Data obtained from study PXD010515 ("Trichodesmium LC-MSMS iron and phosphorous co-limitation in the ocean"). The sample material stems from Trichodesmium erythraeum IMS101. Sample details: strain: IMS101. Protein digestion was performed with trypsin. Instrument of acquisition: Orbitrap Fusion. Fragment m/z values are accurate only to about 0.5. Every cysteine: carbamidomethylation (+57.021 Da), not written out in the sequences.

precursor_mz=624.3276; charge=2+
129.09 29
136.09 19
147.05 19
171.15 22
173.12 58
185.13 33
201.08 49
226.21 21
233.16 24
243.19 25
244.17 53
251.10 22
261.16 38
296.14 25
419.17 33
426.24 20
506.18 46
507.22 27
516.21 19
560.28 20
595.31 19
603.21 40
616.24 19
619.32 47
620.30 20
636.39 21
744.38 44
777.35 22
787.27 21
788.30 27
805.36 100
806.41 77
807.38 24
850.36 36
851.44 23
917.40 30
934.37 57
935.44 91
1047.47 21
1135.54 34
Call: LSIEGELSGTNK
Probability correct: 0.99
Also possible: none in contention
Mods: none | Chemical formula: C52H90N14O21 | Monoisotopic mass: 1246.6405 Da | Error: +0.1 ppm | Explained intensity: 48% | Bonds covered: 8 of 11 | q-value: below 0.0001 | Protein match: Chaperone protein ClpB (clpB, Q10YU4) | Location: 448-459 | Neutral mass: 1246.641 Da
Ion assignments: 805.36: y8, 173.12: a2, 934.37: y9, 201.08: b2, 619.32: y6, 506.18: y5, 261.16: y2, 419.17: y4, 917.40: y9-NH3, 129.09: y1-H2O, 788.30: y8-NH3, 296.14: b3-H2O, 243.19: y2-H2O, 1047.47: y10, 787.27: y8-H2O, 620.30: y6 iso1, 616.24: prec-NH3²⁺, 147.05: y1